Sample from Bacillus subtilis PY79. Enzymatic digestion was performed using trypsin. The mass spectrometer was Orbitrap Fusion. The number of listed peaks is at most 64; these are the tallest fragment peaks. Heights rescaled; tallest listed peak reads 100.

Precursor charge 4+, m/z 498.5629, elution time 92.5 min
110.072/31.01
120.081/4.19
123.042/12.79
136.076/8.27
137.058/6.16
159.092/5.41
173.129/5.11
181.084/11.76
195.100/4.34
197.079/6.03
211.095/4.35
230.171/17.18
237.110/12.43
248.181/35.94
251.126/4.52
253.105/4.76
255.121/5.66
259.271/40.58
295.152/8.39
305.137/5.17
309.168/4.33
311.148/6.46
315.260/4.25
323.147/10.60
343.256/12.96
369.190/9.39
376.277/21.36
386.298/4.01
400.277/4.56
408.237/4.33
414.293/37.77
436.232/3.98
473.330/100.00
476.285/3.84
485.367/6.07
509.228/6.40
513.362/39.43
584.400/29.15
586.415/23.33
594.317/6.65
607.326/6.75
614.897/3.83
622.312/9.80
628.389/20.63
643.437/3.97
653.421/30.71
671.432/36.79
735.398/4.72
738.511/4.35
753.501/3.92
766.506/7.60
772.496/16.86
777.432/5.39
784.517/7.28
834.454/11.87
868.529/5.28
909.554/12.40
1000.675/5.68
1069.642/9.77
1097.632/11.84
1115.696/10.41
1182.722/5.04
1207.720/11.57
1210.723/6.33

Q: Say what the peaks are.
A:
- imm. H, 110.072
- imm. W, 159.092
- cleaved tag, 230.171
- a1, 315.260
- int GQH, 323.147
- b1, 343.256
- y1, 376.277
- a2, 386.298
- b2, 414.293
- int IGQH, 436.232
- y2, 473.330
- a3, 485.367
- int GQHW, 509.228
- b3, 513.362
- b4, 584.400
- y3, 586.415
- a5, 643.437
- b5-H2O, 653.421
- b5, 671.432
- b6-H2O, 766.506
- y4, 772.496
- b6, 784.517
- y5, 909.554
- y8, 1207.720

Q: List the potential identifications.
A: (tmt)-LAVASIIGQHWLPK(tmt), probability 0.99

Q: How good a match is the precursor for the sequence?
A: By calculation the m/z is 498.5606, which means an error of +4.6 ppm.

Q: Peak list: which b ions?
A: b1, b2, b3, b4, b5 and b6.